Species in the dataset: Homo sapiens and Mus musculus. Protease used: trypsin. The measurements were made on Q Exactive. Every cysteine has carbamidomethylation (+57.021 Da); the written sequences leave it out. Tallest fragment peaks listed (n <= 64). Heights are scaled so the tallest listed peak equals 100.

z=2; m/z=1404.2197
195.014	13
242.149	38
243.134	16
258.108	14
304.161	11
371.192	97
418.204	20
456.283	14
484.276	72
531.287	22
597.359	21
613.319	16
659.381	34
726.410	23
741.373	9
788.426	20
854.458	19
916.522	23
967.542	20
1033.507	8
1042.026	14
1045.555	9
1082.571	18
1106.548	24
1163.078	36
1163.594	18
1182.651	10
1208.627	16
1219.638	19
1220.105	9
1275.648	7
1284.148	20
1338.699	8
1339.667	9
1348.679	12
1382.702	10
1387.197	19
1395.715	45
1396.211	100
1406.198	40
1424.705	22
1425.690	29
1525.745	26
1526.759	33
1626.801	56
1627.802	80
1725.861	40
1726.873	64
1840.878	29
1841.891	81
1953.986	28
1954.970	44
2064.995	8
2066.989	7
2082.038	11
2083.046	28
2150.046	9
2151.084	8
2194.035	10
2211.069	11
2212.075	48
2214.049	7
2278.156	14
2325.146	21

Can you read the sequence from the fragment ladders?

The precursor is at m/z 1404.2197, its charge is 2+, and its neutral mass is 2806.425 Da.

From the C-terminus, the y series, with water plus one proton (19.018) as its origin:
y2 304.161: +285.143 = a gap consistent with E + R, or V + W
y3 418.204: +114.043 = N
y4 531.287: +113.083 = L/I
y5 659.381: +128.094 = K
y6 788.426: +129.045 = E
y7 916.522: +128.096 = K
y8 1045.555: +129.033 = E
y9 1208.627: +163.072 = Y
y11 1424.705: +216.078 = a gap consistent with D + T, or E + S
y12 1525.745: +101.040 = T
y13 1626.801: +101.056 = T
y14 1725.861: +99.060 = V
y15 1840.878: +115.017 = D
y17 2082.038: +241.160 = a gap consistent with K + L/I, or L/I + Q
y18 2211.069: +129.031 = E
Beyond the last y ion, up to the whole peptide (MH+): 596.36 = a gap of unknown composition

b ladder from the N-terminus, baseline proton = 1.007:
b2 242.149: +241.142 = a gap consistent with L/I + Q
b3 371.192: +129.043 = E
b4 484.276: +113.084 = L/I
b5 597.359: +113.083 = L/I
b6 726.410: +129.051 = E
b7 854.458: +128.048 = Q
b8 967.542: +113.084 = L/I
b9 1082.571: +115.029 = D

Sequence with mass gaps: <gap 241.142>ELLEQLDVTT<gap 216.078>YEKEKLN<gap 285.143>. L is written for L/I.

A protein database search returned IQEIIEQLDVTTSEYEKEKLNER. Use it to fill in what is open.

- IQ: calculated 241.143, observed 241.142
- SE: calculated 216.075, observed 216.078
- ER: calculated 285.144, observed 285.143
Calculated mass 2806.424 Da; observed 2806.425 Da.

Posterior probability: 0.99
Marked peaks: 242.149 -> b2, 243.134 -> EI internal, 258.108 -> QE internal, 304.161 -> y2, 371.192 -> b3, 418.204 -> y3, 456.283 -> a4, 484.276 -> b4, 531.287 -> y4, 597.359 -> b5, 659.381 -> y5, 726.410 -> b6, 788.426 -> y6, 854.458 -> b7, 916.522 -> y7, 967.542 -> b8, 1045.555 -> y8, 1082.571 -> b9, 1208.627 -> y9, 1395.715 -> prec-NH3^2, 1396.211 -> prec-NH3^2+i, 1424.705 -> y11, 1525.745 -> y12, 1526.759 -> y12+i, 1626.801 -> y13, 1627.802 -> y13+i, 1725.861 -> y14, 1726.873 -> y14+i, 1840.878 -> y15, 1953.986 -> y16, 2064.995 -> y17-NH3, 2082.038 -> y17, 2083.046 -> y17+i, 2194.035 -> y18-NH3, 2211.069 -> y18